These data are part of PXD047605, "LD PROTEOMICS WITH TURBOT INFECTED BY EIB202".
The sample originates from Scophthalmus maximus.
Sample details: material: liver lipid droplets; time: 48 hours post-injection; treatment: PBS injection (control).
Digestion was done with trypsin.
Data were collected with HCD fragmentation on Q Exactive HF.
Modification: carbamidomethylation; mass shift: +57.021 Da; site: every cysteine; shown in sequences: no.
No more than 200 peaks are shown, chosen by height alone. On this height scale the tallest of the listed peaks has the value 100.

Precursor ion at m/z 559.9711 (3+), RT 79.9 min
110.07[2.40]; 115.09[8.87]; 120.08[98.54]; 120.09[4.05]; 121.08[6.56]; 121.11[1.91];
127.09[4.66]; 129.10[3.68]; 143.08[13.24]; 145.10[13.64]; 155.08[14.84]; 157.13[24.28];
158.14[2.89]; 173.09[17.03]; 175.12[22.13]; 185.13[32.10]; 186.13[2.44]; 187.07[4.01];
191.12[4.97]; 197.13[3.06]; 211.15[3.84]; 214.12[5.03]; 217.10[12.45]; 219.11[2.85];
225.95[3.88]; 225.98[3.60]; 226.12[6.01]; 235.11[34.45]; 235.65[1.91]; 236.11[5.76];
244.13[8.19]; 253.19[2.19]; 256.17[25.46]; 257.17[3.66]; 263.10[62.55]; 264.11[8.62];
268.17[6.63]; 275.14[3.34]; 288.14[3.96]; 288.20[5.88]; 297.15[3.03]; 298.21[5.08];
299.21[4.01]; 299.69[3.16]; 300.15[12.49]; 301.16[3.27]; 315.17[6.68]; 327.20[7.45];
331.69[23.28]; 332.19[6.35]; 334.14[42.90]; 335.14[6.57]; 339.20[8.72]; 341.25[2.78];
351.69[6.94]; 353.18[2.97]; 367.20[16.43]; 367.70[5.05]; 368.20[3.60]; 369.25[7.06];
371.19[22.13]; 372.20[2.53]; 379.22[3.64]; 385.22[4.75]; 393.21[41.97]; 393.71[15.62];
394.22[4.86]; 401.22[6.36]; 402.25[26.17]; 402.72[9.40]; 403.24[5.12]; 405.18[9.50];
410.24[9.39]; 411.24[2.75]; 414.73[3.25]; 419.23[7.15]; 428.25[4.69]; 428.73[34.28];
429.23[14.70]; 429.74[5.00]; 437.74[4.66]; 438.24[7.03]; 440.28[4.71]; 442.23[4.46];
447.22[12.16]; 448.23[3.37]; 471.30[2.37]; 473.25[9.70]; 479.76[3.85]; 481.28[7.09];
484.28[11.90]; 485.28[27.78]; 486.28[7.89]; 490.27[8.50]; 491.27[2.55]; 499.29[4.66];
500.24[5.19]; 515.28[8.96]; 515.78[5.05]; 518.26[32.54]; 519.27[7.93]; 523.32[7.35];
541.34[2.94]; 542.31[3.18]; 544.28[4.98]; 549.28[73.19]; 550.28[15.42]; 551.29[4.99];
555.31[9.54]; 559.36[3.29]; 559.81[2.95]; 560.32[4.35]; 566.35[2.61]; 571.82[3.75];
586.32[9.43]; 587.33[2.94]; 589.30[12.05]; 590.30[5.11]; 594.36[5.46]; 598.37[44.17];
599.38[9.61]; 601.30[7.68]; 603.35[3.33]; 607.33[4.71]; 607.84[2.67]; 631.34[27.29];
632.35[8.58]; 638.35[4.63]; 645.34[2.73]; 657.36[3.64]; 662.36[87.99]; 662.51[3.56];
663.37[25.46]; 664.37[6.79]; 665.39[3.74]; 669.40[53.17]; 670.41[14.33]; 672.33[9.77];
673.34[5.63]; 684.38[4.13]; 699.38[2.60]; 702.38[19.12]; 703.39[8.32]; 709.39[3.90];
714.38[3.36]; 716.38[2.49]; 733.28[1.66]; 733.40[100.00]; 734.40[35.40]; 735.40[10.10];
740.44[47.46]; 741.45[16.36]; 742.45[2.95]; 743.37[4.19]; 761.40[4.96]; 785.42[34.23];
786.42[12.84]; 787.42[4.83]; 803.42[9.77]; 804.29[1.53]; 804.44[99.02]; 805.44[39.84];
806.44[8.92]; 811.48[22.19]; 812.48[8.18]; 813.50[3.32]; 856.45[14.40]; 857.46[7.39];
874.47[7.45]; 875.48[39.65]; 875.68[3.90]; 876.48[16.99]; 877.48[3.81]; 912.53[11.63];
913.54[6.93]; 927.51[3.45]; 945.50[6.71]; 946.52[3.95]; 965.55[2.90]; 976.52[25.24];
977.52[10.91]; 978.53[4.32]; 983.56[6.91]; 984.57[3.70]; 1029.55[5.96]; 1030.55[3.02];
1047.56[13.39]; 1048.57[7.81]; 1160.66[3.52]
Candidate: FDALALATAAALM(ox)NIR 99%
Elemental formula: C74H124N20O22S
Intensity explained: 77%
Cleavages seen: 13 of 15
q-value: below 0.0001
Observed mass: 1676.891 Da
Ions assigned: 175.12 = y1; 288.20 = y2; 549.28 = y4; 275.14 = y4^2; 662.36 = y5; 331.69 = y5^2; 733.40 = y6; 367.20 = y6^2; 804.44 = y7; 402.72 = y7^2; 875.48 = y8; 438.24 = y8^2; 976.52 = y9; 1047.56 = y10; 263.10 = b2; 334.14 = b3; 447.22 = b4; 518.26 = b5; 631.34 = b6; 702.38 = b7; 803.42 = b8; 874.47 = b9; 945.50 = b10; 385.22 = y3-17; 485.28 = y4-64; 598.37 = y5-64; 645.34 = y5-17; 299.69 = y5-64^2; 669.40 = y6-64; 716.38 = y6-17; 740.44 = y7-64; 811.48 = y8-64; 912.53 = y9-64; 479.76 = y9-18^2; 983.56 = y10-64; 1029.55 = y10-18; 515.28 = y10-18^2; 571.82 = y11-18^2; 607.33 = y12-18^2; 785.42 = b8-18; 235.11 = a2; 419.23 = a4; 490.27 = a5; 603.35 = a6; 115.09 = internal AA-28; 143.08 = internal AA; 145.10 = internal AT-28; 155.08 = internal AT-18; 157.13 = internal AL-28; 173.09 = internal AT; 185.13 = internal AL; 187.07 = internal DA; 214.12 = internal AAA; 226.12 = internal ATA-18; 244.13 = internal ATA; 256.17 = internal ALA; 298.21 = internal LAL; 300.15 = internal DAL; 315.17 = internal ATAA; 327.20 = internal AAAL; 369.25 = internal ALAL; 371.19 = internal DALA; 120.08 = immonium F; 121.08 = immonium F 13C; 158.14 = internal AL-28 13C; 236.11 = a2 13C; 257.17 = internal ALA 13C; 264.11 = b2 13C; 301.16 = internal DAL 13C; 332.19 = y5^2 13C; 335.14 = b3 13C; 367.70 = y6^2 13C; 372.20 = internal DALA 13C; 448.23 = b4 13C; 486.28 = y4-64 13C; 491.27 = a5 13C; 515.78 = y10-18^2 13C; 519.27 = b5 13C; 550.28 = y4 13C; 551.29 = y4 13C2; 632.35 = b6 13C; 663.37 = y5 13C; 664.37 = y5 13C2; 670.41 = y6-64 13C; 703.39 = b7 13C; 734.40 = y6 13C; 735.40 = y6 13C2; 741.45 = y7-64 13C; 742.45 = y7-64 13C2; 786.42 = b8-18 13C; 787.42 = b8-18 13C2; 805.44 = y7 13C; 806.44 = y7 13C2; 812.48 = y8-64 13C; 876.48 = y8 13C; 877.48 = y8 13C2; 913.54 = y9-64 13C; 977.52 = y9 13C; 978.53 = y9 13C2; 984.57 = y10-64 13C; 1030.55 = y10-18 13C; 1048.57 = y10 13C